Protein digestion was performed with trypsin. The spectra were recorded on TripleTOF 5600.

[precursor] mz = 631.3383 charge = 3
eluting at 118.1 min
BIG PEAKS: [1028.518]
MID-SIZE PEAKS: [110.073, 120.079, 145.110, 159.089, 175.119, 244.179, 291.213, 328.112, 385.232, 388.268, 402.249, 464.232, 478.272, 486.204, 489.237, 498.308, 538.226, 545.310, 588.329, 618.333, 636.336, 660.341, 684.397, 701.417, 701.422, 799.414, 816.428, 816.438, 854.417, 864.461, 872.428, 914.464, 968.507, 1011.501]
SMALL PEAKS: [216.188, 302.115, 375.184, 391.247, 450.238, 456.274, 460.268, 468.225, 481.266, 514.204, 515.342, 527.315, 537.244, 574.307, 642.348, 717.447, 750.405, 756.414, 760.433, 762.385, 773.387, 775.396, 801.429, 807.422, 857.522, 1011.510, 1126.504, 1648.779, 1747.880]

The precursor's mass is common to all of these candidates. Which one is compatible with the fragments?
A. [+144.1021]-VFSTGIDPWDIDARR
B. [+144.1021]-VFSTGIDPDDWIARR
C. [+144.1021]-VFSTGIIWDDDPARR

It is B, [+144.1021]-VFSTGIDPDDWIARR. Compare the matched b and y ions: 9 for A, 12 for B and 7 for C.

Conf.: 0.99
What each peak is: 120.079 -> imm F; 145.110 -> intact tag; 159.089 -> imm W; 175.119 -> y1; 244.179 -> b1; 328.112 -> int DPD; 385.232 -> y3-NH3; 391.247 -> b2; 402.249 -> y3; 460.268 -> b3-H2O; 478.272 -> b3; 498.308 -> y4-NH3; 515.342 -> y4; 618.333 -> b5-H2O; 636.336 -> b5; 684.397 -> y5-NH3; 701.422 -> y5; 799.414 -> y6-NH3; 816.438 -> y6; 864.461 -> b7; 914.464 -> y7-NH3; 1011.501 -> y8-NH3; 1028.518 -> y8; 1126.504 -> y9-NH3; 1648.779 -> y14